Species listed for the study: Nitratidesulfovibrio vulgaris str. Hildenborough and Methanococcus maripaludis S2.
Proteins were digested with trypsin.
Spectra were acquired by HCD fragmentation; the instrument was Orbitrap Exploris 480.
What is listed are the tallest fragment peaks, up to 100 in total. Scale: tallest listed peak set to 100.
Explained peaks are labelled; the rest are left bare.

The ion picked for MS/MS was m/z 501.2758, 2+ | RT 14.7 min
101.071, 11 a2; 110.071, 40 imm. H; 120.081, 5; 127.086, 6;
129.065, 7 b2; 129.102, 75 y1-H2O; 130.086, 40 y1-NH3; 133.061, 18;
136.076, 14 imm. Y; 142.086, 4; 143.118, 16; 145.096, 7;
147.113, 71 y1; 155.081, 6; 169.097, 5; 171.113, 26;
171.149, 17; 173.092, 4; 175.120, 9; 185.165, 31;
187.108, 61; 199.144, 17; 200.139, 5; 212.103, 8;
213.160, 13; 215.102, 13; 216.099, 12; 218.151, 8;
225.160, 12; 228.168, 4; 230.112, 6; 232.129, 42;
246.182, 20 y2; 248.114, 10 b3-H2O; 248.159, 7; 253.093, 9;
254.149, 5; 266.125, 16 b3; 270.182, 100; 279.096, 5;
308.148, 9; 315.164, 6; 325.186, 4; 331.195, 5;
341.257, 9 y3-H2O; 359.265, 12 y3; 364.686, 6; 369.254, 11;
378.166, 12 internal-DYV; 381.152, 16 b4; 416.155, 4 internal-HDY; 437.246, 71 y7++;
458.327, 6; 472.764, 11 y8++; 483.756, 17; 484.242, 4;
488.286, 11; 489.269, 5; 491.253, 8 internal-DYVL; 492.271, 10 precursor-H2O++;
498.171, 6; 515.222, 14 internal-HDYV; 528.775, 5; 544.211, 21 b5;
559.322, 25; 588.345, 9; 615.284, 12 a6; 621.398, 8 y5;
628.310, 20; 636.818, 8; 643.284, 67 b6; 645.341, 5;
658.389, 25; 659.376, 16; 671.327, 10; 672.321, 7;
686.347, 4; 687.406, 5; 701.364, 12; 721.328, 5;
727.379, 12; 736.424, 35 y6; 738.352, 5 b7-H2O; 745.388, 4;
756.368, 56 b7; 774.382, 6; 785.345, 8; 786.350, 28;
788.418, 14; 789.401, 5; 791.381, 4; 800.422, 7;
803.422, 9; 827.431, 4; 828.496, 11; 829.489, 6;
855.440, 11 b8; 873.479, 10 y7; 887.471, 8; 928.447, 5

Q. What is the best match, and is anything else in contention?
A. GAHDYVLVK
ID confidence: 99%

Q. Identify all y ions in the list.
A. y1, y2, y3, y5, y6, y7 and y8.

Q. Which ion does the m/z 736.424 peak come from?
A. The peak at m/z 736.424 is y6: the last 6 residues (DYVLVK), charge 1+.